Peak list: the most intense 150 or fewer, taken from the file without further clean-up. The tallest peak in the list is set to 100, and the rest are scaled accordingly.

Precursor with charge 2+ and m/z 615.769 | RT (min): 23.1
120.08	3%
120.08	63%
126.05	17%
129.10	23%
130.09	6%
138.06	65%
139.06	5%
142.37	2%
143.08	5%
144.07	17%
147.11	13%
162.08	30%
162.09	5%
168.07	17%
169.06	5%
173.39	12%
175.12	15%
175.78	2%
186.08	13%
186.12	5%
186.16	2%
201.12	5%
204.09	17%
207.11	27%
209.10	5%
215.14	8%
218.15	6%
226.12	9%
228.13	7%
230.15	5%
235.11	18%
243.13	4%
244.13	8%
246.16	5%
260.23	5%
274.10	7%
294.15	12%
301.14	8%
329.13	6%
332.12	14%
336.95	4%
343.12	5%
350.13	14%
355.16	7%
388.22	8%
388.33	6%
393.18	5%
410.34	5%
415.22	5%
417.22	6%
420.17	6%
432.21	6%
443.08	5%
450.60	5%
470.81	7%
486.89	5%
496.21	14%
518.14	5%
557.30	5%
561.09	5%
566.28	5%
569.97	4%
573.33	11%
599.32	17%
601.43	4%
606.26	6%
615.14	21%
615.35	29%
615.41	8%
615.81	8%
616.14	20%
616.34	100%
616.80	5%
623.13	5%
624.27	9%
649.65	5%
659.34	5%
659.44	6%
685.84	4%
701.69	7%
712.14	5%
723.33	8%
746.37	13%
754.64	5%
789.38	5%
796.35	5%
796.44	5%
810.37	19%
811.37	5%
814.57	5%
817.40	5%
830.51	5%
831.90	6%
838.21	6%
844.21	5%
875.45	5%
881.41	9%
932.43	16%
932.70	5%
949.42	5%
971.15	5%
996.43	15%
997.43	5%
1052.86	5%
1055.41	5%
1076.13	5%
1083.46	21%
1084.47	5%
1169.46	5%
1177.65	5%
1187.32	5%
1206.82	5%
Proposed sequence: FSDASVQSDM[Oxidation]K
Confidence: 0.99
Modifications: oxidation on M10
Calculated mass: 1229.5234 Da
Backbone bonds with an ion: 9 of 10
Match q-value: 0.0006
Precursor neutral mass: 1229.523 Da
Residues the ladder does not order: S8-D9
Fragment ions:
120.08	imm. F
207.11	a2
129.10	y1-H2O
1083.46	y10
810.37	y7
235.11	b2
932.43	y9-CH4SO
996.43	y9
350.13	b3
496.21	y4
332.12	b3-H2O
147.11	y1
746.37	y7-CH4SO
294.15	y2
881.41	y8
624.27	y5
723.33	y6
274.10	internal SDA
130.09	y1-NH3
432.21	y4-CH4SO
606.26	y5-H2O
817.40	y8-CH4SO
1084.47	y10 isotope
997.43	y9 isotope
811.37	y7 isotope
230.15	y2-CH4SO
659.34	y6-CH4SO

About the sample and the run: The sample: organism: human gut microbiota; material: fecal microbes (stool). Proteins were digested with trypsin. Acquisition: HCD on Orbitrap Fusion.